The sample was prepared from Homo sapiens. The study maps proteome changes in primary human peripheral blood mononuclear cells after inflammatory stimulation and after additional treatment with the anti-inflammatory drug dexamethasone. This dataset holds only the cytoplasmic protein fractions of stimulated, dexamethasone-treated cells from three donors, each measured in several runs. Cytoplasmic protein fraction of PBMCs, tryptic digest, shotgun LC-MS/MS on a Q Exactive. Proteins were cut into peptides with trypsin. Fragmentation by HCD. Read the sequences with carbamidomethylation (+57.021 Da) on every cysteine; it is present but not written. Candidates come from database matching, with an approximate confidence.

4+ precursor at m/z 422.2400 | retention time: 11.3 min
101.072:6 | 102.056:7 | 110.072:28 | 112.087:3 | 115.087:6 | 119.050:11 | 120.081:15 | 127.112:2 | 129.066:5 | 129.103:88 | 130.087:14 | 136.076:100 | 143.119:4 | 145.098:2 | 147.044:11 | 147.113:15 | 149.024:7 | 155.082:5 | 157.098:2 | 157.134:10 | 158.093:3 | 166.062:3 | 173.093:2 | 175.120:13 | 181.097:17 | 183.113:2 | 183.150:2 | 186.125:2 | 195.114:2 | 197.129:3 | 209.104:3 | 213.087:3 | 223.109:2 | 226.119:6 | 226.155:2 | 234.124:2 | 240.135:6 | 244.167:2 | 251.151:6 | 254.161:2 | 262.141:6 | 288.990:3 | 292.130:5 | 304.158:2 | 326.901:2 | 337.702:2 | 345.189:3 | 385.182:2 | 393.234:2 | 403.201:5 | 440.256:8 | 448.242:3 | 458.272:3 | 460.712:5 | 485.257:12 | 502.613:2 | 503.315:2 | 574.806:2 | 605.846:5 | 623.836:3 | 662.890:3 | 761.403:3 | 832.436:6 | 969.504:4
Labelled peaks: 147.113: y1 +K | 262.141: y2 +D | 503.315: y4 +KL | 761.403: y6 +EE | 832.436: y7 +A | 969.504: y8 +H | 485.257: y8++ | 605.846: y10++ +KI | 292.130: b2 +YQ | 129.103: y1-H2O | 130.087: y1-NH3 | 101.072: Imm-Q | 102.056: Imm-E | 110.072: Imm-H | 136.076: Imm-Y
Best hit: YQALKIHAEEKLDK, 90%
Elemental formula: C76H124N20O23; Calculated mass: 1684.9148 Da; Mass error: +9.5 ppm; Explained intensity: 59%; Protein's organism: Homo sapiens; Residues whose order the peaks leave open: Y1-Q2, A3-L4, K5-I6, K11-L12